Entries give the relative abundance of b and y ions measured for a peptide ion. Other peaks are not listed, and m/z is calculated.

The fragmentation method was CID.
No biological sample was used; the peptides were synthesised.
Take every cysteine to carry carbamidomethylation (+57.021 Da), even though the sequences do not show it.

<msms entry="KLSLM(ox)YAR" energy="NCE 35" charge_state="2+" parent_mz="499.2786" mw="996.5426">
<mzs>175.119 242.186 246.156 278.631 295.173 329.218 335.173 376.704 378.689 409.219 412.223 435.231 442.302 556.255 589.338 669.339 752.401 756.371 823.438 869.455</mzs>
<intensities>0.03 0.09 0.02 0.01 0.01 0.02 0.01 0.01 0.01 0.08 0.01 0.05 0.03 0.12 0.01 0.12 0.01 1.00 0.04 0.67</intensities>
<ion>"y1" "b2" "y2" "y4²⁺" "b5²⁺" "b3" "y5²⁺" "b6²⁺" "y6²⁺" "y3" "b7²⁺" "y7²⁺" "b4" "y4" "b5" "y5" "b6" "y6" "b7" "y7"</ion>
</msms>

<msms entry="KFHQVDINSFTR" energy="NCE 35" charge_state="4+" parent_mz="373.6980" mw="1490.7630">
<mzs>138.415 138.587 138.589 175.119 181.101 207.118 212.121 214.124 252.466 255.637 271.148 276.167 276.171 290.161 312.659 320.682 357.186 369.201 378.195 406.207 406.208 413.230 423.235 426.714 434.737 439.891 455.230 476.248 491.759 510.267 535.275 540.278 541.288 608.807 608.809 624.310 640.357 659.333 755.383 852.421 868.468</mzs>
<intensities>0.01 0.01 0.01 0.07 0.01 0.04 0.14 0.01 0.01 0.10 0.04 1.00 1.00 0.01 0.03 0.04 0.29 0.01 0.14 0.23 0.23 0.08 0.39 0.04 0.40 0.04 0.03 0.01 0.42 0.16 0.45 0.01 0.01 0.01 0.01 0.01 0.01 0.01 0.01 0.01 0.01</intensities>
<ion>"b3³⁺" "y2²⁺" "b2²⁺" "y1" "b4³⁺" "b3²⁺" "y3²⁺" "b5³⁺" "b6³⁺" "y4²⁺" "b4²⁺" "y2" "b2" "b7³⁺" "y5²⁺" "b5²⁺" "b9³⁺" "y6²⁺" "b6²⁺" "y10³⁺" "b10³⁺" "b3" "y3" "y7²⁺" "b7²⁺" "b11³⁺" "y11³⁺" "y8²⁺" "b8²⁺" "y4" "b9²⁺" "y9²⁺" "b4" "y10²⁺" "b10²⁺" "y5" "b5" "b11²⁺" "b6" "y7" "b7"</ion>
</msms>

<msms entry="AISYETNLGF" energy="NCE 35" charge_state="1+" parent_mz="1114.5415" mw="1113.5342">
<mzs>336.192 435.224 450.235 551.282 564.266 665.314 680.325 779.357 843.388 892.441 930.420 949.463 1043.504</mzs>
<intensities>0.01 0.01 0.01 0.07 0.04 0.05 0.04 0.14 0.09 1.00 0.12 0.41 0.01</intensities>
<ion>"y3" "b4" "y4" "y5" "b5" "b6" "y6" "b7" "y7" "b8" "y8" "b9" "y9"</ion>
</msms>

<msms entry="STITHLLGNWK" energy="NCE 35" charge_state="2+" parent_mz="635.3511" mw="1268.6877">
<mzs>189.087 302.171 309.174 327.184 333.192 403.219 412.237 434.245 447.235 469.259 484.769 504.257 540.278 541.311 562.298 591.835 617.341 653.362 730.425 766.446 823.467 867.484 937.510 968.531 1081.615 1123.589 1182.663</mzs>
<intensities>0.02 0.01 0.01 0.01 0.09 0.06 0.01 0.22 0.08 0.12 0.32 0.54 0.12 0.38 0.03 0.11 1.00 0.23 0.55 0.29 0.09 0.56 0.17 0.46 0.09 0.13 0.01</intensities>
<ion>"b2" "b3" "y5²⁺" "b6²⁺" "y2" "b4" "b8²⁺" "y7²⁺" "y3" "b9²⁺" "y8²⁺" "y4" "b5" "y9²⁺" "b10²⁺" "y10²⁺" "y5" "b6" "y6" "b7" "b8" "y7" "b9" "y8" "y9" "b10" "y10"</ion>
</msms>